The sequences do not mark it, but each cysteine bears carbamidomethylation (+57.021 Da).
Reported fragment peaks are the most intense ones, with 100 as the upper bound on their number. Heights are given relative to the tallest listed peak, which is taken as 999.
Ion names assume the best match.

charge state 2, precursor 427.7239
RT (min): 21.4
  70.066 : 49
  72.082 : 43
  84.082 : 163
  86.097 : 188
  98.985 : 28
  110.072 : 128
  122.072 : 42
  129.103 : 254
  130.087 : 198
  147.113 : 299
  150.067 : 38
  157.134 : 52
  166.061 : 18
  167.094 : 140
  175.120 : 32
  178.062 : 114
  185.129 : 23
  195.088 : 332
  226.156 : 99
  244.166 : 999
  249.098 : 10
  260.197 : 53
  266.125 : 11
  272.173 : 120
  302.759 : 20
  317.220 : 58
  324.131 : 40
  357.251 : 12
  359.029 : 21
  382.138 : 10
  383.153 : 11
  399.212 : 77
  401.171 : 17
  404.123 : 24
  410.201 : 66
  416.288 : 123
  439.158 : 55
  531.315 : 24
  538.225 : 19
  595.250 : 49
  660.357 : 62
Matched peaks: 72.082: Imm-V, 84.082: Imm-K-17, 86.097: Imm-L/I, 110.072: Imm-H, 129.103: y1-18, 130.087: y1-17, 147.113: y1, 167.094: a2, 195.088: b2, 260.197: y2, 317.220: y3, 324.131: b3, 382.138: int. HED, 399.212: y7^2+, 401.171: int. EDVG, 416.288: y4, 439.158: b4, 531.315: y5, 538.225: b5, 595.250: b6, 660.357: y6
Potential peptides:
1. GHEDVGLK (very high)
Mods: none | Elemental formula: C36H59N11O13 | Precursor error: +4.5 ppm | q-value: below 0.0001 | Taxon: Drosophila melanogaster | Residues whose order the peaks leave open: none

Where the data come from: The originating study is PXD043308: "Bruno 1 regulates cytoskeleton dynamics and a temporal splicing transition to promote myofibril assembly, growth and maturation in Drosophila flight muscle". The sample was sourced from Drosophila melanogaster. Sample details: material: flight muscle. enzyme=trypsin. Note that the data were acquired on Q Exactive HF with HCD fragmentation.